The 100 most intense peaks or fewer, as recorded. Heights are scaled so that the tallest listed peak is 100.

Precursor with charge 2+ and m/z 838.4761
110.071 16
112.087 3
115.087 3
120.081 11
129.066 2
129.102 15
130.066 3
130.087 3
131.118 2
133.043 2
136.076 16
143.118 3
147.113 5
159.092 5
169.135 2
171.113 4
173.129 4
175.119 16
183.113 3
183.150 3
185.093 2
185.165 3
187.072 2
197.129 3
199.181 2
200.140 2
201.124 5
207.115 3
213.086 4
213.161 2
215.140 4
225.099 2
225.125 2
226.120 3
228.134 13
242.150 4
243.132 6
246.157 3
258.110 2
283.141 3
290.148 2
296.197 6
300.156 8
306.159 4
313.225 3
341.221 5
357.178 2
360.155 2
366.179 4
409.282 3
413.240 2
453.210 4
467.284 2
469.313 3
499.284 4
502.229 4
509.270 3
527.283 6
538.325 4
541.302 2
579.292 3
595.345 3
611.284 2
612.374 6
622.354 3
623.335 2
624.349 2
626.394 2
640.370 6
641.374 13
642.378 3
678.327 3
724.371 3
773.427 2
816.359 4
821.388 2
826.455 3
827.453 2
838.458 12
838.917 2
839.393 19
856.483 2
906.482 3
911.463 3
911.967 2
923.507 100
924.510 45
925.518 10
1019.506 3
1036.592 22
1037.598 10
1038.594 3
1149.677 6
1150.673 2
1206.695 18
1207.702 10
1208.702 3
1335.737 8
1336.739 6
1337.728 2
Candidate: AGVLEGLLPGQPQAVAR (secure, 99%)
Mods: none
Formula: C74H126N22O22
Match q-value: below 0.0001
Protein: Glutathione synthetase (GSS, G1SH63)
Location: 314-330
Species: Oryctolagus cuniculus
Residues whose order the peaks leave open: A1-G2, G10-Q11, P12-V15
Marked peaks: 175.119 (y1) | 246.157 (y2) | 641.374 (y6) | 826.455 (y8) | 923.507 (y9) | 1036.592 (y10) | 1149.677 (y11) | 1206.695 (y12) | 1335.737 (y13) | 129.066 (b2) | 228.134 (b3) | 341.221 (b4) | 527.283 (b6) | 640.370 (b7) | 624.349 (y6-NH3) | 906.482 (y9-NH3) | 595.345 (y12-NH3^2) | 509.270 (b6-H2O) | 622.354 (b7-H2O) | 200.140 (a3) | 313.225 (a4) | 612.374 (a7) | 143.118 (GL-CO internal) | 171.113 (GL internal) | 185.165 (VL-CO internal) | 187.072 (EG internal) | 213.161 (VL internal) | 215.140 (LE-CO internal) | 225.125 (LE-H2O internal) | 226.120 (QP internal) | 242.150 (AVA internal) | 243.132 (LE internal) | 283.141 (PGQ internal) | 300.156 (LEG internal) | 413.240 (LEGL internal) | 579.292 (PGQPQA internal) | 112.087 (immonium R-NH3) | 642.378 (y6 iso1) | 827.453 (y8 iso1) | 924.510 (y9 iso1) | 925.518 (y9 iso2) | 1037.598 (y10 iso1) | 1038.594 (y10 iso2) | 1150.673 (y11 iso1) | 1207.702 (y12 iso1) | 1208.702 (y12 iso2) | 1336.739 (y13 iso1)

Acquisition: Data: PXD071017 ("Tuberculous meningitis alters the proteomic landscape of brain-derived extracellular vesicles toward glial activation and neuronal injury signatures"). organism=Oryctolagus cuniculus. Recorded for this sample: material: brain-derived extracellular vesicles. The proteins underwent trypsin digestion. Measurements were performed with Orbitrap Exploris 240 as the instrument.